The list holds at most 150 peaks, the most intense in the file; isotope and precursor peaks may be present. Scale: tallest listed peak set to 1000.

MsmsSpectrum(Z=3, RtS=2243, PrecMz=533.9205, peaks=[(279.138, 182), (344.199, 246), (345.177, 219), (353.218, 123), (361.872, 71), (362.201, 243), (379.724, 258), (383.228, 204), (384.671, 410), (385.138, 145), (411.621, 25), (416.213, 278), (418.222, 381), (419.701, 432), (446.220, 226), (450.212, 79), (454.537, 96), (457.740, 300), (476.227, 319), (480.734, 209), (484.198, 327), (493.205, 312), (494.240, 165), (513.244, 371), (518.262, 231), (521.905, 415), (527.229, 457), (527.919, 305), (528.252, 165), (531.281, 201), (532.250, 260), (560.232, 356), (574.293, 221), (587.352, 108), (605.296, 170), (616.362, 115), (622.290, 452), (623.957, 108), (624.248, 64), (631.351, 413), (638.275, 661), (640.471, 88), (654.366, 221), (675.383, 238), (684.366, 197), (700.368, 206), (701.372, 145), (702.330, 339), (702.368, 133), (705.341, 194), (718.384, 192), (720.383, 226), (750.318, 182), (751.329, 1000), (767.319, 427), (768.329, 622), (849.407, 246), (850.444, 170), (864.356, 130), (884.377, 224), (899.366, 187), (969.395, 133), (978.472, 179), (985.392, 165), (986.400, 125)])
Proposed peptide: M[+15.9949]KELLSMEEMNTK - 99%
Modifications: oxidation on M1 | Molecular formula: C65H114N16O24S3 | Share of listed intensity explained: 31% | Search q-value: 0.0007 | Source protein: Uncharacterized protein (CHLRE_02g077200v5, A0A2K3E093) | Taxon: Chlamydomonas reinhardtii | Precursor neutral mass: 1598.740 Da | Order not shown by the fragments: M1-L4, E9-M10, N11-K13
Explained peaks: [(344.199, "y3-H2O"), (345.177, "y3-NH3"), (362.201, "y3"), (416.213, "b7-H2O 2+"), (480.734, "b8-H2O 2+"), (518.262, "b4"), (527.919, "precursor-H2O 3+"), (528.252, "precursor-H2O 3+ M+1"), (622.290, "y5"), (631.351, "b5"), (700.368, "b6-H2O"), (701.372, "b6-H2O M+1"), (718.384, "b6"), (751.329, "y6"), (849.407, "b7"), (864.356, "y7-H2O"), (969.395, "y8"), (978.472, "b8")]

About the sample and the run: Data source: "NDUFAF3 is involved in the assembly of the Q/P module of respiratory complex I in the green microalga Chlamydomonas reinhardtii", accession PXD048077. Organism(s): Chlamydomonas reinhardtii. The proteins were cleaved with trypsin. Note that the instrument was Q Exactive.